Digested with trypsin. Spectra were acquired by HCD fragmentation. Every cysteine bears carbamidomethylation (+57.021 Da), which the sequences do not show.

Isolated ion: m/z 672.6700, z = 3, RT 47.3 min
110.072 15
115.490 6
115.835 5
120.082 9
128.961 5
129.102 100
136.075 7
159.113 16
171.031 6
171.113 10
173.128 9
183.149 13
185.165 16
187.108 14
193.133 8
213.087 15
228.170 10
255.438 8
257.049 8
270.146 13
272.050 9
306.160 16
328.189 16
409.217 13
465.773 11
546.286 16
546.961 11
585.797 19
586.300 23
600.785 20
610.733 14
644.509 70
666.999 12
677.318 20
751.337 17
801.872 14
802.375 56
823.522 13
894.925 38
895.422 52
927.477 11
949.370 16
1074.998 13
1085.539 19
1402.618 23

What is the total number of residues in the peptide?
Residue count: 18.

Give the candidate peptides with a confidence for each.
#1 KVSVTVSDDGTLHMHFSR, 99%

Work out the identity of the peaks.
110.072 Imm-H, 120.082 Imm-F, 228.170 b2, 409.217 y3, 546.286 y4, 600.785 y10^2, 666.999 parent-NH3^3, 677.318 y5, 751.337 y13^2, 801.872 y14^2, 894.925 y16^2, 895.422 y16^2 M+1, 927.477 y7, 1085.539 y9, 1402.618 y12

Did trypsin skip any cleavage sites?
1 missed, following K1.

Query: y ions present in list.
y3, y4, y5, y7, y9, y10, y12, y13, y14 and y16.

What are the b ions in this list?
b2.

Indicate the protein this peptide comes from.
RNA-binding protein NOB1 (NOB1, Q9ULX3), residues 295 to 312.